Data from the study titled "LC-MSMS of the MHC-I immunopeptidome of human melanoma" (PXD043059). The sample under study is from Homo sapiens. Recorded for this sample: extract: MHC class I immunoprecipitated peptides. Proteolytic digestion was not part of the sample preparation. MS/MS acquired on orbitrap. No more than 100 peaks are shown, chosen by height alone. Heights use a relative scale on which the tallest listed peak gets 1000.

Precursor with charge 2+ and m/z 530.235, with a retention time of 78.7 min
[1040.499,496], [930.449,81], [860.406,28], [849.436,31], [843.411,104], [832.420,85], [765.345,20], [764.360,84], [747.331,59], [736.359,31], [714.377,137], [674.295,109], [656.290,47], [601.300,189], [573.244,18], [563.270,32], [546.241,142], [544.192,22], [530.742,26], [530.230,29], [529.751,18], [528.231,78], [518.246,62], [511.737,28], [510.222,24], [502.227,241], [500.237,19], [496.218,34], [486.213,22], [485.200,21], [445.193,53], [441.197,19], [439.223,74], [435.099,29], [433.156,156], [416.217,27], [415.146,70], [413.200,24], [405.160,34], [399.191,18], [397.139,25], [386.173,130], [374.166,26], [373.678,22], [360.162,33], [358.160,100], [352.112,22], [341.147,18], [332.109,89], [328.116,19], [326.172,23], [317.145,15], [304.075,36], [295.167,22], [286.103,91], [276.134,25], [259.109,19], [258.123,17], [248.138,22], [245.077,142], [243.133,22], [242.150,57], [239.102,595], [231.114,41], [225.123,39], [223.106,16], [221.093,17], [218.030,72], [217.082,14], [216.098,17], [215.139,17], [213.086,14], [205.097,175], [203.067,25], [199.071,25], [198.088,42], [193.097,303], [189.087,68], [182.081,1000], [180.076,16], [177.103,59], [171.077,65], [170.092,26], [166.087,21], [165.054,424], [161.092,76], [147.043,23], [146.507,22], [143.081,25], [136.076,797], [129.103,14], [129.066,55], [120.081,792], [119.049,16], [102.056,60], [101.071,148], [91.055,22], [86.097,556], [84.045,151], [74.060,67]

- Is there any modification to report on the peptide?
  No modifications to list.

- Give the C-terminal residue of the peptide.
  Tyrosine, i.e. Y.

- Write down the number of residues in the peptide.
  The peptide is 9 residues long.

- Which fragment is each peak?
  y(1) at 182.08 | y(2) at 239.10 | y(3) at 386.17 | b(2) at 189.09 | b(4) at 433.16 | b(5) at 546.24 | b(6) at 674.30 | y(2)-H2O at 221.09 | y(4)-H2O at 496.22 | b(2)-H2O at 171.08 | b(3)-H2O at 286.10 | b(4)-H2O at 415.15 | b(5)-H2O at 528.23 | b(6)-H2O at 656.29 | a(1) at 74.06 | a(2) at 161.09 | a(4) at 405.16 | a(5) at 518.25 | internal-FG-CO at 177.10 | internal-SD at 203.07 | internal-FG at 205.10 | internal-EL-CO at 215.14 | internal-DE-CO at 217.08 | internal-EL-H2O at 225.12 | internal-LQ at 242.15 | internal-EL at 243.13 | internal-DE at 245.08 | internal-QF-CO at 248.14 | internal-QF at 276.13 | internal-SDE at 332.11 | internal-DEL at 358.16 | internal-SDEL at 445.19 | E-H2O immonium at 84.05 | L/I immonium at 86.10 | Q immonium at 101.07 | E immonium at 102.06 | F immonium at 120.08 | Y immonium at 136.08

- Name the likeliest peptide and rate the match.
  TSDELQFGY, 0.99

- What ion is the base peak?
  The annotation at m/z 182.081 is y(1), which stands for the last residue (Y), charge 1+.

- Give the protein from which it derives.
  Exostosin-2 (EXT2, Q93063), residues 545 to 553.

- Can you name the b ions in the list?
  b2, b4, b5 and b6.

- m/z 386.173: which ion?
  That peak, m/z 386.173, is y(3): the last 3 residues (FGY), charge 1+.